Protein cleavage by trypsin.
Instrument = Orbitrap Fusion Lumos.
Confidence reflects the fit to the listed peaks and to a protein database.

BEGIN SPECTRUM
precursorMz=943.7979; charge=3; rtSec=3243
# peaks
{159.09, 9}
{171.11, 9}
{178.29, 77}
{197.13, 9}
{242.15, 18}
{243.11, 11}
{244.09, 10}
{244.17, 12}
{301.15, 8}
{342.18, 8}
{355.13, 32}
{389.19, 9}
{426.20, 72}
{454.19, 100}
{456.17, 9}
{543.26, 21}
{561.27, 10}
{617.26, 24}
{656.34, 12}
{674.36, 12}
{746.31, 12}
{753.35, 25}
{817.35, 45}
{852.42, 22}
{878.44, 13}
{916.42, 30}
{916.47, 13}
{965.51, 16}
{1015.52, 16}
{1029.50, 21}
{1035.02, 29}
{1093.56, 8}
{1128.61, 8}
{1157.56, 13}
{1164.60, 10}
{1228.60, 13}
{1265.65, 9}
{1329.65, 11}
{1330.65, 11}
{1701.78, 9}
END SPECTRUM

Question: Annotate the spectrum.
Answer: 171.11 -> b2, 242.15 -> b3, 301.15 -> int TAQ, 342.18 -> int NQV, 389.19 -> b4, 543.26 -> b6-H2O, 561.27 -> b6, 656.34 -> b7-H2O, 674.36 -> b7, 746.31 -> y6, 753.35 -> y7-CH4SO, 817.35 -> y7, 852.42 -> y8-CH4SO, 916.42 -> y8, 965.51 -> y9-CH4SO, 1015.52 -> b10, 1029.50 -> y9, 1093.56 -> y10-CH4SO, 1128.61 -> b11, 1157.56 -> y10, 1164.60 -> y11-CH4SO, 1228.60 -> y11, 1265.65 -> y12-CH4SO, 1329.65 -> y12, 1330.65 -> y12 isotope, 1701.78 -> y15

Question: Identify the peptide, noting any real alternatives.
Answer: LGAM(+15.99)ATINQVIDQETAQLVAEEM(+15.99)GHK [firm]

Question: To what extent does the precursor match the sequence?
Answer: theoretical_mz=943.7968; error=+1.2 ppm.

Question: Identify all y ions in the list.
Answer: y6, y7, y8, y9, y10, y11, y12 and y15.